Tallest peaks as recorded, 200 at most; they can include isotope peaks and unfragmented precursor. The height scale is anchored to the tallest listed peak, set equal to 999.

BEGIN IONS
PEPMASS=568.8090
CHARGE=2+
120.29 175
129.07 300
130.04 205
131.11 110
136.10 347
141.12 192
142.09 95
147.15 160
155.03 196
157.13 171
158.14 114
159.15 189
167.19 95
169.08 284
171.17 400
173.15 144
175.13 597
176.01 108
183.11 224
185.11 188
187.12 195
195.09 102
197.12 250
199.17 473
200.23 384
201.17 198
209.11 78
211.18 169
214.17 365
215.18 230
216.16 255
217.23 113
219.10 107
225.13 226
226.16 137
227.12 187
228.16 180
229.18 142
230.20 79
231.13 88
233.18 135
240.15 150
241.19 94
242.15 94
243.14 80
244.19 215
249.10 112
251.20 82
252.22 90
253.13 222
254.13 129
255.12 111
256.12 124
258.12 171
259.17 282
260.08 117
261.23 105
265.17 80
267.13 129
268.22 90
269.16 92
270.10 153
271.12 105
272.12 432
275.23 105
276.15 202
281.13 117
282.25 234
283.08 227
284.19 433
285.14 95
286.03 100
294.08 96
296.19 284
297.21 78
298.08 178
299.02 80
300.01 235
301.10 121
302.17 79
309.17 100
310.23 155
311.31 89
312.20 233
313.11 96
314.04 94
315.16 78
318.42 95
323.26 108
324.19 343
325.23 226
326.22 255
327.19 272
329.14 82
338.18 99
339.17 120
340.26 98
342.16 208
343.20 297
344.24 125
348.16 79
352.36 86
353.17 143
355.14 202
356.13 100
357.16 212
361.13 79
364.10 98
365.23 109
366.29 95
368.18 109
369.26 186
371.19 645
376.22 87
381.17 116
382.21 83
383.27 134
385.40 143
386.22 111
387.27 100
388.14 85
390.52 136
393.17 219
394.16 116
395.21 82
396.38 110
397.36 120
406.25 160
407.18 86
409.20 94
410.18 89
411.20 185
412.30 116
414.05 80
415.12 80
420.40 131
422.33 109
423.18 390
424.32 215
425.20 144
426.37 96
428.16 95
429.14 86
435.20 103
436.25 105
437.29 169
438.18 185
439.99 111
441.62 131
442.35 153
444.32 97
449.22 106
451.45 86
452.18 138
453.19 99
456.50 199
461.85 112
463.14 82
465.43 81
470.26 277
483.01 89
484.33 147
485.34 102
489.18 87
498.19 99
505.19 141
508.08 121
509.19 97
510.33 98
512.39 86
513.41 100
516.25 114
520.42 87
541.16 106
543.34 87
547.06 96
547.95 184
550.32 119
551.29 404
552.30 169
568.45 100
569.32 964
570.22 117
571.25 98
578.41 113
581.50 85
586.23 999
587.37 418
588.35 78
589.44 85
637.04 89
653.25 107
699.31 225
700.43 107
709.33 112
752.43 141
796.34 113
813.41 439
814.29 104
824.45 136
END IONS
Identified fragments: 136.10: immonium Y, 175.13: y1, 197.12: a2, 225.13: b2, 276.15: y2, 296.19: a3, 324.19: b3, 423.18: y3, 438.18: b4, 551.29: b5, 552.30: b5 13C, 586.23: y4, 587.37: y4 13C, 699.31: y5, 700.43: y5 13C, 813.41: y6, 814.29: y6 13C
Peptide call: (-17.03)-QLVNIYFTR (0.99)
Molecular formula: C54H81N13O14
Backbone bonds with an ion: 7 of 8
From protein: E3 ubiquitin-protein ligase HACE1 (Hace1, Q3U0D9)
Species: Mus musculus
Observed mass: 1135.603 Da

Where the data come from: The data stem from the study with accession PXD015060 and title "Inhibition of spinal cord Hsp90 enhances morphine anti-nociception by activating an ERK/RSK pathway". organism=Mus musculus. Sample details: material: spinal cord lysate; extract: SDS-PAGE gel slice, in-gel trypsin digest. The instrument in this experiment was Orbitrap Fusion Lumos. The fragment scans are low resolution (about ±0.5 m/z).